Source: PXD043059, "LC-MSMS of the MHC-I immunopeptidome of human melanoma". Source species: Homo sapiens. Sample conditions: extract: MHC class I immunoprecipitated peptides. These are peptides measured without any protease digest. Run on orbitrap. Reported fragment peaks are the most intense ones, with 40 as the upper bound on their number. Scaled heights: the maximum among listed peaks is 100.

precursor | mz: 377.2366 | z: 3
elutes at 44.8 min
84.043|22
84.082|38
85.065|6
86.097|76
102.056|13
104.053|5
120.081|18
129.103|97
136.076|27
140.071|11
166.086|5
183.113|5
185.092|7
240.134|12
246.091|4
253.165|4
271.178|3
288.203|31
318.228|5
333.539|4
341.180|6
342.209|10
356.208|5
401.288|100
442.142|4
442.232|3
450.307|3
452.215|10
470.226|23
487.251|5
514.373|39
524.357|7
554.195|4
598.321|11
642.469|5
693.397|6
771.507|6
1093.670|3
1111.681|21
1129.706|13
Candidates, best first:
1. ETKEKILRL [0.99]
Chemical formula: C50H92N14O15
Theoretical neutral mass: 1128.6867 Da
Intensity explained: 56%
Bonds covered: 6 of 8
Organism: Homo sapiens
Assignments:
288.203 → y2
401.288 → y3
514.373 → y4
642.469 → y5
771.507 → y6
450.307 → y7^2+
271.178 → y2-NH3
341.180 → b3-H2O
470.226 → b4-H2O
598.321 → b5-H2O
356.208 → b6-H2O^2+
102.056 → a1
84.043 → immonium E-H2O
84.082 → immonium K-NH3
86.097 → immonium L/I